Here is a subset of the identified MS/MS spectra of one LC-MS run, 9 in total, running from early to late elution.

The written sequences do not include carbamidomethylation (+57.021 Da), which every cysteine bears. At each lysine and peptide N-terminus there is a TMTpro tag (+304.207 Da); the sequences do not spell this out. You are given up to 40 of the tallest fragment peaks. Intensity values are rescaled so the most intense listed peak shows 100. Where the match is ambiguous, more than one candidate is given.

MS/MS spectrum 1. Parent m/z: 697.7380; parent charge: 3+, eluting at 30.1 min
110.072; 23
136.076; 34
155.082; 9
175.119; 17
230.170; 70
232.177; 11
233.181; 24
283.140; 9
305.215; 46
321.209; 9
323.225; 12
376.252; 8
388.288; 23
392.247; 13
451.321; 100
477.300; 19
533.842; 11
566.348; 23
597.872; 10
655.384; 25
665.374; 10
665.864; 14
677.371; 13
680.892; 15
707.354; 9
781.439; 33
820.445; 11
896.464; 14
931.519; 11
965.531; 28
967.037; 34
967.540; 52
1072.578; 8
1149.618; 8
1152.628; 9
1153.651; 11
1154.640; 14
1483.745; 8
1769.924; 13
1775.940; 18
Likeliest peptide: SKELQDSQDK at M+1
Confidence in the match: 99%
Mods: only the fixed ones | Calculated monoisotopic mass: 2089.1837 Da | From protein: Citron Rho-interacting kinase (CIT, O14578)
Peak annotations:
110.072; 23 = unknown
136.076; 34 = unknown
155.082; 9 = unknown
175.119; 17 = unknown
230.170; 70 = unknown
232.177; 11 = unknown
233.181; 24 = unknown
283.140; 9 = unknown
305.215; 46 = intact tag
321.209; 9 = unknown
323.225; 12 = unknown
376.252; 8 = unknown
388.288; 23 = unknown
392.247; 13 = b1
451.321; 100 = y1
477.300; 19 = b3^2
533.842; 11 = b4^2
566.348; 23 = y2
597.872; 10 = b5^2
655.384; 25 = b6^2
665.374; 10 = unknown
665.864; 14 = unknown
677.371; 13 = unknown
680.892; 15 = unknown
707.354; 9 = unknown
781.439; 33 = y4
820.445; 11 = b9^2
896.464; 14 = y5
931.519; 11 = unknown
965.531; 28 = unknown
967.037; 34 = unknown
967.540; 52 = unknown
1072.578; 8 = unknown
1149.618; 8 = unknown
1152.628; 9 = unknown
1153.651; 11 = unknown
1154.640; 14 = unknown
1483.745; 8 = unknown
1769.924; 13 = unknown
1775.940; 18 = unknown

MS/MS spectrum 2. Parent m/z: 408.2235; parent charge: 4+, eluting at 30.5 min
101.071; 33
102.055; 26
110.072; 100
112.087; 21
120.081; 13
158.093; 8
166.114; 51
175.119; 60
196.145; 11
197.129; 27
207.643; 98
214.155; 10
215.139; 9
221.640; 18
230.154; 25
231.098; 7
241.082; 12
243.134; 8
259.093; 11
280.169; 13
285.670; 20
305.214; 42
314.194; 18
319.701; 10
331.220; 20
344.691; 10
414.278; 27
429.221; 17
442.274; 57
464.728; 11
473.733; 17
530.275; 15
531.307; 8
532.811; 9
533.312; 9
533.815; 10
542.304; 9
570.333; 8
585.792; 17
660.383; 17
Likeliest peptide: HQIEEELDRR at M+1
Confidence in the match: 99%
Mods: only the fixed ones | Calculated monoisotopic mass: 1627.8603 Da | From protein: Huntingtin (HTT, P42858)
Peak annotations:
101.071; 33 = immonium Q
102.055; 26 = immonium E
110.072; 100 = immonium H
112.087; 21 = immonium R-NH3
120.081; 13 = unknown
158.093; 8 = y1-NH3
166.114; 51 = y2^2
175.119; 60 = y1
196.145; 11 = unknown
197.129; 27 = unknown
207.643; 98 = unknown
214.155; 10 = unknown
215.139; 9 = IE-CO internal
221.640; 18 = b1^2
230.154; 25 = unknown
231.098; 7 = EE-CO internal
241.082; 12 = EE-H2O internal
243.134; 8 = IE internal
259.093; 11 = EE internal
280.169; 13 = y4^2
285.670; 20 = b2^2
305.214; 42 = intact tag
314.194; 18 = y2-NH3
319.701; 10 = unknown
331.220; 20 = y2
344.691; 10 = y5^2
414.278; 27 = a1
429.221; 17 = y3-NH3
442.274; 57 = b1
464.728; 11 = y7-H2O^2
473.733; 17 = y7^2
530.275; 15 = y8^2
531.307; 8 = unknown
532.811; 9 = unknown
533.312; 9 = unknown
533.815; 10 = unknown
542.304; 9 = y4-NH3
570.333; 8 = b2
585.792; 17 = y9-NH3^2
660.383; 17 = unknown

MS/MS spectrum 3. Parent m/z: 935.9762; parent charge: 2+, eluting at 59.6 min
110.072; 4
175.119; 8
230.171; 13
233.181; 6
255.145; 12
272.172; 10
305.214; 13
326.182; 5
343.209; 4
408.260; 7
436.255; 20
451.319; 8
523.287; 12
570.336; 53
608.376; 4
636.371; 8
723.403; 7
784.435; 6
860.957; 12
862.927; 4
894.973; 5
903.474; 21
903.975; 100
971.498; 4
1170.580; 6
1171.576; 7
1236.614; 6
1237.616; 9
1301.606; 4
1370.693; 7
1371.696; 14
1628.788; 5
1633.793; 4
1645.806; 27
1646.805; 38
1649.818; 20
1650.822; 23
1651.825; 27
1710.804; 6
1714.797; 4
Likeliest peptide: MSLSSM[Oxidation]EVDVQAPR at M+1
Confidence in the match: 99%
Mods: oxidation on M6 | Calculated monoisotopic mass: 1868.9297 Da | From protein: Protein AHNAK2 (AHNAK2, Q8IVF2)
Peak annotations:
110.072; 4 = unknown
175.119; 8 = y1
230.171; 13 = unknown
233.181; 6 = unknown
255.145; 12 = y2-NH3
272.172; 10 = y2
305.214; 13 = intact tag
326.182; 5 = y3-NH3
343.209; 4 = y3
408.260; 7 = a1
436.255; 20 = b1
451.319; 8 = unknown
523.287; 12 = b2
570.336; 53 = y5
608.376; 4 = a3
636.371; 8 = b3
723.403; 7 = b4
784.435; 6 = y7
860.957; 12 = unknown
862.927; 4 = unknown
894.973; 5 = unknown
903.474; 21 = precursor-CH4SO^2
903.975; 100 = precursor-CH4SO^2 isotope
971.498; 4 = unknown
1170.580; 6 = y11-CH4SO
1171.576; 7 = y11-CH4SO isotope
1236.614; 6 = b9-CH4SO
1237.616; 9 = b9-CH4SO isotope
1301.606; 4 = unknown
1370.693; 7 = y13-CH4SO
1371.696; 14 = y13-CH4SO isotope
1628.788; 5 = unknown
1633.793; 4 = unknown
1645.806; 27 = unknown
1646.805; 38 = unknown
1649.818; 20 = unknown
1650.822; 23 = unknown
1651.825; 27 = unknown
1710.804; 6 = unknown
1714.797; 4 = unknown

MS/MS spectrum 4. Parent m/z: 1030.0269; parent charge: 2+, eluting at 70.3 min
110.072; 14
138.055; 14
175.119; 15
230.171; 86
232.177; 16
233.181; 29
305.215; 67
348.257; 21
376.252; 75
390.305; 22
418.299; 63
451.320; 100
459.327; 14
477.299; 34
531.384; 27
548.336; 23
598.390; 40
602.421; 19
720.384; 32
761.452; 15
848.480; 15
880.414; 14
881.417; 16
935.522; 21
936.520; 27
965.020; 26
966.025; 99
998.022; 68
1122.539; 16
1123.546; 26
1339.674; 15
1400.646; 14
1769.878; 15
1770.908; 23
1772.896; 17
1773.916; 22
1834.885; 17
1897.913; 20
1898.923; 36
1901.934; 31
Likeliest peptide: ATAGDCLESSYFK at M+2
Confidence in the match: 90%
Mods: only the fixed ones | Calculated monoisotopic mass: 2056.0432 Da | From protein: Cyclin-dependent kinase 10 (CDK10, Q15131)
Peak annotations:
110.072; 14 = unknown
138.055; 14 = unknown
175.119; 15 = unknown
230.171; 86 = unknown
232.177; 16 = unknown
233.181; 29 = unknown
305.215; 67 = intact tag
348.257; 21 = a1
376.252; 75 = b1
390.305; 22 = unknown
418.299; 63 = unknown
451.320; 100 = y1
459.327; 14 = unknown
477.299; 34 = b2
531.384; 27 = unknown
548.336; 23 = b3
598.390; 40 = y2
602.421; 19 = unknown
720.384; 32 = b5
761.452; 15 = y3
848.480; 15 = y4
880.414; 14 = b6
881.417; 16 = b6 isotope
935.522; 21 = y5
936.520; 27 = y5 isotope
965.020; 26 = unknown
966.025; 99 = unknown
998.022; 68 = unknown
1122.539; 16 = b8
1123.546; 26 = b8 isotope
1339.674; 15 = unknown
1400.646; 14 = unknown
1769.878; 15 = unknown
1770.908; 23 = unknown
1772.896; 17 = unknown
1773.916; 22 = unknown
1834.885; 17 = unknown
1897.913; 20 = unknown
1898.923; 36 = unknown
1901.934; 31 = unknown

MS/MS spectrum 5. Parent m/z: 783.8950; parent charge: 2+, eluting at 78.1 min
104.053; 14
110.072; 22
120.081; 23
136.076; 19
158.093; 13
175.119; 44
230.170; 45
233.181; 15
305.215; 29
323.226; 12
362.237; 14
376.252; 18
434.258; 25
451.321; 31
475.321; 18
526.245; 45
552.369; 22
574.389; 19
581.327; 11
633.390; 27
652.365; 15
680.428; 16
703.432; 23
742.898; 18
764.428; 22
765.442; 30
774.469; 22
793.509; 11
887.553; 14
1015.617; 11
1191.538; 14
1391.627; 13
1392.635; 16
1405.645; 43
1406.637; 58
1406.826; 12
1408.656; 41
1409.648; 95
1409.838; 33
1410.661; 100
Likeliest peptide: AGTVMFEYGMR at M+1
Confidence in the match: 99%
Mods: only the fixed ones | Calculated monoisotopic mass: 1564.7703 Da | From protein: Nuclear pore complex protein Nup160 (NUP160, Q12769)
Peak annotations:
104.053; 14 = immonium M
110.072; 22 = unknown
120.081; 23 = immonium F
136.076; 19 = immonium Y
158.093; 13 = y1-NH3
175.119; 44 = y1
230.170; 45 = unknown
233.181; 15 = unknown
305.215; 29 = intact tag
323.226; 12 = unknown
362.237; 14 = unknown
376.252; 18 = b1
434.258; 25 = unknown
451.321; 31 = unknown
475.321; 18 = unknown
526.245; 45 = y4
552.369; 22 = unknown
574.389; 19 = unknown
581.327; 11 = unknown
633.390; 27 = b4
652.365; 15 = unknown
680.428; 16 = unknown
703.432; 23 = unknown
742.898; 18 = unknown
764.428; 22 = b5
765.442; 30 = unknown
774.469; 22 = unknown
793.509; 11 = unknown
887.553; 14 = unknown
1015.617; 11 = unknown
1191.538; 14 = unknown
1391.627; 13 = unknown
1392.635; 16 = unknown
1405.645; 43 = unknown
1406.637; 58 = unknown
1406.826; 12 = unknown
1408.656; 41 = unknown
1409.648; 95 = unknown
1409.838; 33 = unknown
1410.661; 100 = unknown

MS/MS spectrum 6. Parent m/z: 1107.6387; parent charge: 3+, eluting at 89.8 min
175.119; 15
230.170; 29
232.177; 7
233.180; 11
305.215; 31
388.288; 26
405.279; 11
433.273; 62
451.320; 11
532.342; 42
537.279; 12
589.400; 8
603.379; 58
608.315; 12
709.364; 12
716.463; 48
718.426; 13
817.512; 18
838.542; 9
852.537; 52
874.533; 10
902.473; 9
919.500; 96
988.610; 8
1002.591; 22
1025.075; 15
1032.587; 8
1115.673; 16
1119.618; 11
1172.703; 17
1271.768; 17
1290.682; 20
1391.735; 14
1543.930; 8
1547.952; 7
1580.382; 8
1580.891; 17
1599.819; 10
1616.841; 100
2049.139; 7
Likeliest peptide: QVAITGQLGVKPQTGNSIPLTATNFR at M+1
Confidence in the match: 99%
Mods: only the fixed ones | Calculated monoisotopic mass: 3318.8909 Da | From protein: Nuclear factor related to kappa-B-binding protein (NFRKB, Q6P4R8)
Peak annotations:
175.119; 15 = y1
230.170; 29 = unknown
232.177; 7 = unknown
233.180; 11 = unknown
305.215; 31 = intact tag
388.288; 26 = unknown
405.279; 11 = a1
433.273; 62 = b1
451.320; 11 = unknown
532.342; 42 = b2
537.279; 12 = y4
589.400; 8 = GVK internal
603.379; 58 = b3
608.315; 12 = y5
709.364; 12 = y6
716.463; 48 = b4
718.426; 13 = unknown
817.512; 18 = b5
838.542; 9 = unknown
852.537; 52 = b11^2
874.533; 10 = b6
902.473; 9 = y8-NH3
919.500; 96 = y8
988.610; 8 = unknown
1002.591; 22 = b7
1025.075; 15 = y16^2
1032.587; 8 = y9
1115.673; 16 = b8
1119.618; 11 = y10
1172.703; 17 = b9
1271.768; 17 = b10
1290.682; 20 = y12
1391.735; 14 = y13
1543.930; 8 = unknown
1547.952; 7 = unknown
1580.382; 8 = unknown
1580.891; 17 = unknown
1599.819; 10 = y15-NH3
1616.841; 100 = y15
2049.139; 7 = y16

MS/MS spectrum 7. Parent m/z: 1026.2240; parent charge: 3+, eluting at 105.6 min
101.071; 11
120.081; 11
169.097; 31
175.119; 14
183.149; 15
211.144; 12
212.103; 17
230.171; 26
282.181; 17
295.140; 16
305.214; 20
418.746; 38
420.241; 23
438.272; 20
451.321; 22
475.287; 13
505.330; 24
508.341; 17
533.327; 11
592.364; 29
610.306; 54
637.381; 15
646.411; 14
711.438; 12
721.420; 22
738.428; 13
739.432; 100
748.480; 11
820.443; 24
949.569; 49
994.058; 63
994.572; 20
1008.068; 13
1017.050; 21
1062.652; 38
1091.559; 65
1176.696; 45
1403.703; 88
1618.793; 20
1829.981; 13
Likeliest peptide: SLSFPILNPALSQPSQPSSPLPGSHGR at M+1
Confidence in the match: 90%
Mods: only the fixed ones | Calculated monoisotopic mass: 3074.6474 Da | From protein: RING finger protein 214 (RNF214, Q8ND24)
Peak annotations:
101.071; 11 = immonium Q
120.081; 11 = immonium F
169.097; 31 = PA internal
175.119; 14 = y1
183.149; 15 = PI-CO internal
211.144; 12 = PI internal
212.103; 17 = NP internal
230.171; 26 = unknown
282.181; 17 = PAL internal
295.140; 16 = unknown
305.214; 20 = intact tag
418.746; 38 = unknown
420.241; 23 = unknown
438.272; 20 = PILN internal
451.321; 22 = unknown
475.287; 13 = unknown
505.330; 24 = b2
508.341; 17 = unknown
533.327; 11 = unknown
592.364; 29 = b3
610.306; 54 = y6
637.381; 15 = unknown
646.411; 14 = unknown
711.438; 12 = a4
721.420; 22 = b4-H2O
738.428; 13 = unknown
739.432; 100 = b4
748.480; 11 = unknown
820.443; 24 = y8
949.569; 49 = b6
994.058; 63 = unknown
994.572; 20 = unknown
1008.068; 13 = unknown
1017.050; 21 = unknown
1062.652; 38 = b7
1091.559; 65 = y11
1176.696; 45 = b8
1403.703; 88 = y14
1618.793; 20 = y16
1829.981; 13 = unknown

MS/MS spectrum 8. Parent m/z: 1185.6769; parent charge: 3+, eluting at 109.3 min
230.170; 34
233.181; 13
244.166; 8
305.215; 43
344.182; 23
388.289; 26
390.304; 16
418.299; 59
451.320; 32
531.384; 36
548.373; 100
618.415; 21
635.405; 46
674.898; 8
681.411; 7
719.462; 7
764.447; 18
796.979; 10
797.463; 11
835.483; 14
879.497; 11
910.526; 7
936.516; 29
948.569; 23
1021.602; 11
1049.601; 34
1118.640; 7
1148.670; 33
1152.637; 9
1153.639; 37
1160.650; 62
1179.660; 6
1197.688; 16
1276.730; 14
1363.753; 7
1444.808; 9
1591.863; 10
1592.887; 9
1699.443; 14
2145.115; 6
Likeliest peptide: LLSTCGLVQSVELQEKPDLAESPK at M+1
Confidence in the match: 99%
Mods: only the fixed ones | Calculated monoisotopic mass: 3552.9895 Da | From protein: Ribosomal RNA-processing protein 7 homolog A (RRP7A, Q9Y3A4)
Peak annotations:
230.170; 34 = unknown
233.181; 13 = unknown
244.166; 8 = unknown
305.215; 43 = intact tag
344.182; 23 = unknown
388.289; 26 = unknown
390.304; 16 = a1
418.299; 59 = b1
451.320; 32 = y1
531.384; 36 = b2
548.373; 100 = y2
618.415; 21 = b3
635.405; 46 = y3
674.898; 8 = unknown
681.411; 7 = unknown
719.462; 7 = b4
764.447; 18 = y4
796.979; 10 = y9^2
797.463; 11 = unknown
835.483; 14 = y5
879.497; 11 = b5
910.526; 7 = unknown
936.516; 29 = b6
948.569; 23 = y6
1021.602; 11 = a7
1049.601; 34 = b7
1118.640; 7 = unknown
1148.670; 33 = b8
1152.637; 9 = unknown
1153.639; 37 = unknown
1160.650; 62 = y8
1179.660; 6 = precursor-NH3^3
1197.688; 16 = b16^2
1276.730; 14 = b9
1363.753; 7 = b10
1444.808; 9 = b11-H2O
1591.863; 10 = b12
1592.887; 9 = unknown
1699.443; 14 = unknown
2145.115; 6 = unknown

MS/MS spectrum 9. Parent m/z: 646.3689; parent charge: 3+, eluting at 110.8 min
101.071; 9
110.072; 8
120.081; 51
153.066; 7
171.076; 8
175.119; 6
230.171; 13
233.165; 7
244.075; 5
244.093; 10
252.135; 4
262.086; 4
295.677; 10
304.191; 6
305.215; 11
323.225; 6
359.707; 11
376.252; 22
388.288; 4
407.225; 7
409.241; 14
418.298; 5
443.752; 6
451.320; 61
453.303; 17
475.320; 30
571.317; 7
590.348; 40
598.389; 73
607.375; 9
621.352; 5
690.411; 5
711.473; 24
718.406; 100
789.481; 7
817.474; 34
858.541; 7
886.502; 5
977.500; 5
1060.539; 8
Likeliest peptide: AVDQVCTFLFK at M+1
Confidence in the match: 99%
Mods: only the fixed ones | Calculated monoisotopic mass: 1935.0785 Da | From protein: E3 ubiquitin-protein ligase RNF113A (RNF113A, O15541)
Peak annotations:
101.071; 9 = immonium Q
110.072; 8 = unknown
120.081; 51 = immonium F
153.066; 7 = unknown
171.076; 8 = unknown
175.119; 6 = unknown
230.171; 13 = unknown
233.165; 7 = unknown
244.075; 5 = CT-H2O internal
244.093; 10 = DQ internal
252.135; 4 = unknown
262.086; 4 = CT internal
295.677; 10 = unknown
304.191; 6 = unknown
305.215; 11 = intact tag
323.225; 6 = unknown
359.707; 11 = unknown
376.252; 22 = b1
388.288; 4 = unknown
407.225; 7 = unknown
409.241; 14 = unknown
418.298; 5 = unknown
443.752; 6 = unknown
451.320; 61 = y1
453.303; 17 = unknown
475.320; 30 = b2
571.317; 7 = unknown
590.348; 40 = b3
598.389; 73 = y2
607.375; 9 = unknown
621.352; 5 = unknown
690.411; 5 = a4
711.473; 24 = y3
718.406; 100 = b4
789.481; 7 = a5
817.474; 34 = b5
858.541; 7 = y4
886.502; 5 = unknown
977.500; 5 = b6
1060.539; 8 = b7-H2O

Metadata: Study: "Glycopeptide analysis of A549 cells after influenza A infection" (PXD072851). Sample details: organism: Homo sapiens; influenza A virus; strain: A549; material: cells; fraction: F14. Protein digestion was performed with trypsin. MS/MS fragmentation: HCD.